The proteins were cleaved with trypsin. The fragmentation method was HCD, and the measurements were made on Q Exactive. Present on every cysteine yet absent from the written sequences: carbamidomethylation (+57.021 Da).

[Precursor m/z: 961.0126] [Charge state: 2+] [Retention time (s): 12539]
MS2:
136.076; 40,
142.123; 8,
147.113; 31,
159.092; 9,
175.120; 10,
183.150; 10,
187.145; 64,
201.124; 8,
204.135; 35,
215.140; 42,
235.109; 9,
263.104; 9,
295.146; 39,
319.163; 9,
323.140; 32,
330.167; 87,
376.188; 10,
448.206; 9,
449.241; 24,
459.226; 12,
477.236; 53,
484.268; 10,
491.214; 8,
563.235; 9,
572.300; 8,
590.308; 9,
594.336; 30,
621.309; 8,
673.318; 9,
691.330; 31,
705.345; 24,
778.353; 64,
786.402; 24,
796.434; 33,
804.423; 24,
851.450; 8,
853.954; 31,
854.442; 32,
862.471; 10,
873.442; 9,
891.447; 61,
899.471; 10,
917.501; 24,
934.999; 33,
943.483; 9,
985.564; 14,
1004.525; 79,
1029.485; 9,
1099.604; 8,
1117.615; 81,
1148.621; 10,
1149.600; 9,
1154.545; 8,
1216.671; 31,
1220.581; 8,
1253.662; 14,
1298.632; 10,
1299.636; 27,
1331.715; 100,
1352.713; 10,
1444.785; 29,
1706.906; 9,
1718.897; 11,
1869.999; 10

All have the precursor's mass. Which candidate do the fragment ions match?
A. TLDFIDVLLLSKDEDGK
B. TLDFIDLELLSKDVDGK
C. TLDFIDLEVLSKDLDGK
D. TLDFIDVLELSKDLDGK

It's A: TLDFIDVLLLSKDEDGK. Ion types: b and y; matched: 23 for A, 14 for B, 14 for C and 18 for D.

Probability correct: 0.99
Ion assignments: {"y1": 147.11, "a2": 187.15, "LS internal": 201.12, "y2": 204.14, "b2": 215.14, "DF-CO internal": 235.11, "DF internal": 263.10, "y3": 319.16, "b3": 330.17, "LDF internal": 376.19, "y4": 448.21, "a4": 449.24, "b4-H2O": 459.23, "b4": 477.24, "DFID internal": 491.21, "y5": 563.24, "b5-H2O": 572.30, "b5": 590.31, "y6-H2O": 673.32, "y6": 691.33, "b6": 705.35, "y7": 778.35, "b7-H2O": 786.40, "y14^2+": 796.43, "b7": 804.42, "y15^2+": 853.95, "y8-H2O": 873.44, "y8": 891.45, "b8": 917.50, "y9": 1004.53, "y10-H2O": 1099.60, "y10": 1117.62, "y11": 1216.67, "y12": 1331.72, "y13": 1444.79, "y15": 1706.91}